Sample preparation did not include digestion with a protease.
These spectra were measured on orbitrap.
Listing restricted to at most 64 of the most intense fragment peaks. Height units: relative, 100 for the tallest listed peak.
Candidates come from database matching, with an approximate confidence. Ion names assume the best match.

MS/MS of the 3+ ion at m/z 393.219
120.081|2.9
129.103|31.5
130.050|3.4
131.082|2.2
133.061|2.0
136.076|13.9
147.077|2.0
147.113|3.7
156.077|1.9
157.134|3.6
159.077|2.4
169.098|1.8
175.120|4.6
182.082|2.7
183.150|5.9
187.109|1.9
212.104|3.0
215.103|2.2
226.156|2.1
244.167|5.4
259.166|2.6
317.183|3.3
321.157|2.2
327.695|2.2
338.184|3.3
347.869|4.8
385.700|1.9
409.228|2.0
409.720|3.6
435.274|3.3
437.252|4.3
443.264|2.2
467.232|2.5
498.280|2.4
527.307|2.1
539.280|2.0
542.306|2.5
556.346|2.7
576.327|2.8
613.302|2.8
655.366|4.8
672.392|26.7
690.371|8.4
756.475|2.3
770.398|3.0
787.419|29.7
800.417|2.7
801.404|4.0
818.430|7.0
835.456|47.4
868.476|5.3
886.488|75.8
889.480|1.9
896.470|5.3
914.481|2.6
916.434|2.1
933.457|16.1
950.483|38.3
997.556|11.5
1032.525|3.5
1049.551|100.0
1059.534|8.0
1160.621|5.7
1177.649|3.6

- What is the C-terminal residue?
  Y (tyrosine).

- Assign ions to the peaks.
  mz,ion
182.082,y1
338.184,y2
437.252,y3
835.456,y6
950.483,y7
1049.551,y8
321.157,y2-NH3
576.327,y4-NH3
690.371,y5-NH3
818.430,y6-NH3
409.720,y6-NH3++
933.457,y7-NH3
467.232,y7-NH3++
1032.525,y8-NH3
1177.649,precursor
187.109,internal VD-CO
215.103,internal VD
498.280,internal QNRV
136.076,imm. Y

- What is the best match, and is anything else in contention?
  KVDQNRVRY
Confidence: 0.99

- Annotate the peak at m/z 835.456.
  Peak at m/z 835.456, assigned y6: the last 6 residues (QNRVRY), charge 1+.

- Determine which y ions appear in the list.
  y1, y2, y3, y6, y7 and y8.